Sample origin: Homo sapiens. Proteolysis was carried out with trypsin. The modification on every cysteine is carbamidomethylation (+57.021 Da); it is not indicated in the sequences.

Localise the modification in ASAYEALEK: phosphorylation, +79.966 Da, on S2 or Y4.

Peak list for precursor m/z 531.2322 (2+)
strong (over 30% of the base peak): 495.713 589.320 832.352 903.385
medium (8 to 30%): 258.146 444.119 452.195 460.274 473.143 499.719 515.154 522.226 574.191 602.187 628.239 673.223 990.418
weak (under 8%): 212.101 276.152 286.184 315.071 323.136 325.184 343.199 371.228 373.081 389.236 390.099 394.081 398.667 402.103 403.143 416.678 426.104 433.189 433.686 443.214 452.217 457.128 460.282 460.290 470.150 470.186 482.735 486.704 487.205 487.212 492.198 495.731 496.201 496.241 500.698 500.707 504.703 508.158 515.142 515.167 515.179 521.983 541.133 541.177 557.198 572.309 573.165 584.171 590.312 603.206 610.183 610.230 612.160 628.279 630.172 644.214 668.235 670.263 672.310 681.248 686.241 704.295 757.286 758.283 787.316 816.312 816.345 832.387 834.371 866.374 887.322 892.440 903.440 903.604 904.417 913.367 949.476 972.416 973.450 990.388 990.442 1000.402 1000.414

Supporting ion data: y(7)++ at 452.195, y(6)+ at 832.352 and y(7)+ at 903.385. Fit: Y4, not S2. The site is Y4, and the peptide is written ASAY(ph)EALEK.

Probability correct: 0.99
Annotated peaks: 276.152 y(2)+, 389.236 y(3)+, 460.274 y(4)+, 589.320 y(5)+, 832.352 y(6)+, 416.678 y(6)++, 903.385 y(7)+, 452.195 y(7)++, 990.418 y(8)+, 495.713 y(8)++, 473.143 b(4)+, 602.187 b(5)+, 673.223 b(6)+, 258.146 y(2)-H2O+, 371.228 y(3)-H2O+, 972.416 y(8)-H2O+, 486.704 y(8)-H2O++, 487.205 y(8)-NH3++, 212.101 b(3)-H2O+, 584.171 b(5)-H2O+, 574.191 a(5)+, 522.226 p-H2O++, 373.081 Y(ph)E internal, 402.103 SAY(ph) internal, 426.104 AY(ph)E-H2O internal, 443.214 EALE internal, 444.119 AY(ph)E internal, 515.154 AY(ph)EA internal, 557.198 Y(ph)EAL internal